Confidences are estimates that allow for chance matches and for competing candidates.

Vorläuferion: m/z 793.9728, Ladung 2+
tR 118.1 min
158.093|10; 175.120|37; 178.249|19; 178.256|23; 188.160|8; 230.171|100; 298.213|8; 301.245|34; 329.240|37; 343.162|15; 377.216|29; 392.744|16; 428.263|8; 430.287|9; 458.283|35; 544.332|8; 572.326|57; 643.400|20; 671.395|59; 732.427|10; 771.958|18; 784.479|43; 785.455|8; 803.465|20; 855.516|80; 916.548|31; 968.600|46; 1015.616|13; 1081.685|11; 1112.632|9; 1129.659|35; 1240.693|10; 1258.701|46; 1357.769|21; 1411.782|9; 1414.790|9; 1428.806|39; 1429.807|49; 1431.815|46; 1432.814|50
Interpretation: [+229.1629]-VENVIALIETTR
Estimated confidence: almost certain
Modified residues: a TMT 6/10/11-plex tag on the N-terminus
Formula: C67[13C]4H124N17[15N]O22
Precursor mass error: +4.3 ppm
Intensity explained: 72%
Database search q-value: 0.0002
Annotated peaks:
230.17  intact tag
855.52  b6
671.40  b4
572.33  b3
968.60  b7
1258.70  y11
784.48  b5
175.12  y1
329.24  b1
458.28  b2
1129.66  y10
301.25  a1
916.55  y8
377.22  y3
803.47  y7
643.40  a4
343.16  int(ENV)
1015.62  y9
1081.69  b8
732.43  y6
1240.69  y11-H2O
158.09  y1-NH3
430.29  a2
1112.63  y10-NH3
298.21  int(IAL)
544.33  a3
785.46  prec-NH3 2+

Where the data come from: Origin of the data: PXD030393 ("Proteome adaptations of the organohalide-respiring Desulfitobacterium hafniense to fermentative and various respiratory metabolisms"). Taxon: Desulfitobacterium hafniense DCB-2. Sample details: strain: DCB-2; material: cells; extract: OFF-Gel peptide fraction; fraction: 02. The digestion used trypsin. Fragmentation by HCD; spectra measured on Orbitrap Fusion Lumos.